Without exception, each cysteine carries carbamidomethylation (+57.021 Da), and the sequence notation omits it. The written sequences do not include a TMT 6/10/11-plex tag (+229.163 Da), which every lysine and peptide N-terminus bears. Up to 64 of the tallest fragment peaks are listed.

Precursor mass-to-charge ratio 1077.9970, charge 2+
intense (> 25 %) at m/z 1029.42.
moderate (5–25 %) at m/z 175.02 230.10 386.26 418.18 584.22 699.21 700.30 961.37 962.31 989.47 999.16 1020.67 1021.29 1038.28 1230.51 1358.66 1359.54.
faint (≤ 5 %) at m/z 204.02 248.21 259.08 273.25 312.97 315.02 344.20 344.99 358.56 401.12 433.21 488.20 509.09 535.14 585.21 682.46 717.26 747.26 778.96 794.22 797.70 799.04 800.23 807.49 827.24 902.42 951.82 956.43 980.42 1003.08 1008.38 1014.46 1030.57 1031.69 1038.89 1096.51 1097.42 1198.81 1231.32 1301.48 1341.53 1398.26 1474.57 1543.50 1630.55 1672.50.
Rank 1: RES(+79.97)DGAPGDLTSLENER (very high)
PTMs: phosphorylation on S3; Formula: C81[13C]4H141N25[15N]O37P; Monoisotopic mass: 2153.9793 Da; Error: +0.1 ppm; Explained intensity: 53%; Bond coverage: 8 of 16; Protein: Sorbin and SH3 domain-containing protein 1 (SORBS1, Q9BX66); Location: 663-679
Peak identities:
ion	m/z
y1+	175.02
y3+	418.18
y6+	747.26
y8+	961.37
y11+	1230.51
y12+	1301.48
y13+	1358.66
b1+	386.26
y3-NH3+	401.12
y13-NH3+	1341.53
b3-H3PO4+	584.22
b4-H3PO4+	699.21
b6-H3PO4+	827.24
b9-H3PO4+	1096.51
precursor-H3PO4++	1029.42
b3-H3PO4+ M+1	585.21
b4-H3PO4+ M+1	700.30
y8+ M+1	962.31
b9-H3PO4+ M+1	1097.42
y11+ M+1	1231.32

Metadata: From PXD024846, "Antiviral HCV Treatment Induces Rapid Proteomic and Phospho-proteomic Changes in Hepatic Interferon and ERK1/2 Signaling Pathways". The material is from Homo sapiens. The sample: material: liver biopsy; clinical group: chronic hepatitis C virus infection; treatment: before and after direct-acting antiviral therapy mixed in TMT plex. The instrument used was Orbitrap Fusion. Fragment masses are of low resolution, good to about 0.5 m/z.